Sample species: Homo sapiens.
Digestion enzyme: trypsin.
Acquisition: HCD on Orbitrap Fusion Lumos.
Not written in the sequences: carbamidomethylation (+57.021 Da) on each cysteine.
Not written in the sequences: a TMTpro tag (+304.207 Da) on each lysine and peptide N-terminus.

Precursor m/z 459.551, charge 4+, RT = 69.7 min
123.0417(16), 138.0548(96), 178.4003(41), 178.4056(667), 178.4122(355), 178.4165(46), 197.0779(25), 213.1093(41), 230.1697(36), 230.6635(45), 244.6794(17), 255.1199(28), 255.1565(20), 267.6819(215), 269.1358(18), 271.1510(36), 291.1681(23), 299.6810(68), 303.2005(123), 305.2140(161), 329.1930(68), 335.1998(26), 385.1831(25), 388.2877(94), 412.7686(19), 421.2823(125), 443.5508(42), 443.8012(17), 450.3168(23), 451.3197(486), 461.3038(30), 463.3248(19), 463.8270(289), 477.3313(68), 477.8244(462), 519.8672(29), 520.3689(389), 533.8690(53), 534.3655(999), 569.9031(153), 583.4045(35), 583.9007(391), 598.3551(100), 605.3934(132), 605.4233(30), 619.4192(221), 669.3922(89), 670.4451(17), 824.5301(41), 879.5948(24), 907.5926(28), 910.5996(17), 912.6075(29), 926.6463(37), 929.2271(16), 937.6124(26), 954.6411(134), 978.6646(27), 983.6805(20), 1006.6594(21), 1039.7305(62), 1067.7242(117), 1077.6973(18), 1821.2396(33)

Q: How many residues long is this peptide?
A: 11 residues in total.

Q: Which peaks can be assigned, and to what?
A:
* 451.3197 = y1
* 598.3551 = y2
* 299.6810 = y2(2+)
* 669.3922 = y3
* 335.1998 = y3(2+)
* 421.2823 = b5(2+)
* 954.6411 = b6
* 477.8244 = b6(2+)
* 1067.7242 = b7
* 534.3655 = b7(2+)
* 583.9007 = b8(2+)
* 619.4192 = b9(2+)
* 267.6819 = y2-CH4SO(2+)
* 291.1681 = y2-NH3(2+)
* 605.3934 = y3-CH4SO
* 303.2005 = y3-CH4SO(2+)
* 824.5301 = b5-NH3
* 412.7686 = b5-NH3(2+)
* 937.6124 = b6-NH3
* 926.6463 = a6
* 1039.7305 = a7
* 443.5508 = p-CH4SO(4+)
* 305.2140 = cleaved tag
* 443.8012 = p-CH4SO(4+)+i

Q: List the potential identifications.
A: {"LRPLGLLVAM(ox)K": 0.99}

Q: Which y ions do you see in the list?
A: y1, y2 and y3.

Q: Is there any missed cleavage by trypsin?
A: Missed cleavages: none.

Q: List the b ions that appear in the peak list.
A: b5, b6, b7, b8 and b9.